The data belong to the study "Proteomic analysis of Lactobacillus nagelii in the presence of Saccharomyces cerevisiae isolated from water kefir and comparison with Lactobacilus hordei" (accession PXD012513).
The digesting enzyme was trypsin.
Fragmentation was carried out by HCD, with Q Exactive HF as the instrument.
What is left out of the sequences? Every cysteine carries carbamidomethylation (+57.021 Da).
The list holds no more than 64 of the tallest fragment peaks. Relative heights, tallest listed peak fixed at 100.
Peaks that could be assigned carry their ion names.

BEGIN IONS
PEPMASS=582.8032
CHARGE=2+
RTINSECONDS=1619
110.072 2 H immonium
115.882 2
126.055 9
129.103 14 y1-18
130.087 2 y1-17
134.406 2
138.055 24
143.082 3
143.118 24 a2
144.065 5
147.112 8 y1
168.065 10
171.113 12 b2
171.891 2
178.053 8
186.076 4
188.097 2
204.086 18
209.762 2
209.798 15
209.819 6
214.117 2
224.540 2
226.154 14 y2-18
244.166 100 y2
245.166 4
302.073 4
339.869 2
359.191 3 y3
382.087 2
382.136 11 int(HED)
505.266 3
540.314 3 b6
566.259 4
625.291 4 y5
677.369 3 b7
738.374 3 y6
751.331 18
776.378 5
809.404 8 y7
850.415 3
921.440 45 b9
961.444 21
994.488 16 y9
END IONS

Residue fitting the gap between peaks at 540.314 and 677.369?
Spacing 137.055 -> histidine (H), residue mass 137.059.

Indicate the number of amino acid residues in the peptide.
11 amino acid residues.

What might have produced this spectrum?
AVGQALHEDPK
How sure: confident

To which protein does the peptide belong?
L-lactate dehydrogenase (BSQ49_01840, A0A3Q8CS72, Liquorilactobacillus hordei), residues 156 to 166.

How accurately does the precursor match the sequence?
With a calculated m/z of 582.8040, the error comes to -1.4 ppm.

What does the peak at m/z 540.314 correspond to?
m/z 540.314 is b6: the first 6 residues (AVGQAL), charge 1+.

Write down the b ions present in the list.
b2, b6, b7 and b9.